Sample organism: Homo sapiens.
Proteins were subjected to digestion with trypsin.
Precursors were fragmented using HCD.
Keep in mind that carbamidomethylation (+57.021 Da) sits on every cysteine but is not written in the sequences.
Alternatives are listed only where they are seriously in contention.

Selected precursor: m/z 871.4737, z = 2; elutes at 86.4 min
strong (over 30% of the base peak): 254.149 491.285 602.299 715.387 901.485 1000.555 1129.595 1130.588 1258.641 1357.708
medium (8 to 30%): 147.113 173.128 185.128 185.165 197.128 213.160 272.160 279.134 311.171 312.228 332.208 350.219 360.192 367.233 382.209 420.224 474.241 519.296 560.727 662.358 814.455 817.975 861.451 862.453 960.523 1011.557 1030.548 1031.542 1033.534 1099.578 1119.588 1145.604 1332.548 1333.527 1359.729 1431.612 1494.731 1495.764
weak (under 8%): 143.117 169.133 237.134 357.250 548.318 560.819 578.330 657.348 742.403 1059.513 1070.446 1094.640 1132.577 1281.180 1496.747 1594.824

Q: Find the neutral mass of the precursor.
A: 1740.933 Da, obtained as 2 × (m/z − 1.00728).

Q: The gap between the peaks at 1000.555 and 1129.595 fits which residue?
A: Between the peaks lies a gap of 129.040, matching glutamine (Q) with deamidation, for which the residue mass is 129.043.

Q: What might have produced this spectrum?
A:
  LASIVEQ[Deamidated]VSVLQNQGR 99%

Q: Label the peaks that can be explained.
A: 185.13: b(2), 185.17: internal IV-CO, 213.16: internal IV, 254.15: b(3)-H2O, 272.16: b(3), 367.23: b(4)-H2O, 474.24: y(4), 602.30: y(5), 715.39: y(6), 742.40: b(7), 814.46: y(7), 901.49: y(8), 1000.56: y(9), 1129.60: y(10), 1258.64: y(11), 1357.71: y(12)

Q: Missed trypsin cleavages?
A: Missed sites: 0.

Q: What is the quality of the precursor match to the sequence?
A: Using the theoretical m/z of 871.4758, one obtains an error of -2.4 ppm.